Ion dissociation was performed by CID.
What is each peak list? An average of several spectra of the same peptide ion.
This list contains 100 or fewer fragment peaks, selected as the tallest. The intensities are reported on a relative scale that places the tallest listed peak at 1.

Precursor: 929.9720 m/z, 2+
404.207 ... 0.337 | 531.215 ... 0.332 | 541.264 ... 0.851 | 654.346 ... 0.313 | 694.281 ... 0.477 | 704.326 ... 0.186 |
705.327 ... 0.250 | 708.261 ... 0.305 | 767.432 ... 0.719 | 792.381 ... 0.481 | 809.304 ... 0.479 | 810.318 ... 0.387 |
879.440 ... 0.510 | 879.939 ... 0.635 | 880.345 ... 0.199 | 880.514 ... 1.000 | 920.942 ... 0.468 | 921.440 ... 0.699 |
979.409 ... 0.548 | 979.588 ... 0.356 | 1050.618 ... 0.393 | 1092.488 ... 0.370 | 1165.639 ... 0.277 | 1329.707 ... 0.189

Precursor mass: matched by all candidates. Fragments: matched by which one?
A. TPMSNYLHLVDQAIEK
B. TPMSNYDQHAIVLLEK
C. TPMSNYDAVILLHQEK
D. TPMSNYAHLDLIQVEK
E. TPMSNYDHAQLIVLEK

C fits best. Matched b and y fragment ions: 5 for A, 7 for B, 16 for C, 5 for D and 7 for E.

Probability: 99%
Labelled peaks: y3 (404.21), y4 (541.26), y5 (654.35), y6 (767.43), y7 (880.51), y8 (979.59), y9 (1050.62), y10 (1165.64), y15^2 (879.44), b5 (531.22), b6 (694.28), b7 (809.30), b8 (880.35), b9 (979.41), b10 (1092.49), b14^2 (792.38), precursor-18^2 (920.94), precursor-17^2 (921.44), int. PMSNYD (708.26), b7+i (810.32), y15^2+i (879.94)